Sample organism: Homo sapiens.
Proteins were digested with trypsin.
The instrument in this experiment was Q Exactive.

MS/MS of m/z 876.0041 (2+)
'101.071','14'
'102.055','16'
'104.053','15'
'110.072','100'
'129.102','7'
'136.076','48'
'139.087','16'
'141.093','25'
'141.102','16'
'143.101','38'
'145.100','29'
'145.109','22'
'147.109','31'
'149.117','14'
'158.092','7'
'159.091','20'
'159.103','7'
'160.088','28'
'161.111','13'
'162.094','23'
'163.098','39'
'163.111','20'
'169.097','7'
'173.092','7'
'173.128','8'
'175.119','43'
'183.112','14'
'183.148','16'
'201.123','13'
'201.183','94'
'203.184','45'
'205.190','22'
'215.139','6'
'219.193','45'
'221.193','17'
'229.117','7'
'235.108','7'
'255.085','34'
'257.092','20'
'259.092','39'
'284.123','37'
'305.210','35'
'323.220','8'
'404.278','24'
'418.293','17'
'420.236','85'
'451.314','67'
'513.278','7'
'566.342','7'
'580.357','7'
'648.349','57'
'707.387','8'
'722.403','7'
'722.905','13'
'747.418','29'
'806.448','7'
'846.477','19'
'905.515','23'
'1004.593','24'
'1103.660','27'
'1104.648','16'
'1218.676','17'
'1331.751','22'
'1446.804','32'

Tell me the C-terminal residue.
Arginine (R).

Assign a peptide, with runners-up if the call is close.
1) (itraq8)-DLDVVVVSVAGAFR (prob. 0.99)

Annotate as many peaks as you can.
b(1) 420.236
b(3) 648.349
y(1) 175.119
tag ion 305.210
b(4) 747.418
y(11) 1103.660
y(10) 1004.593
y(9) 905.515
y(13) 1331.751
b(5) 846.477
y(12) 1218.676
y(7) 707.387
y(8) 806.448
y(1)-NH3 158.092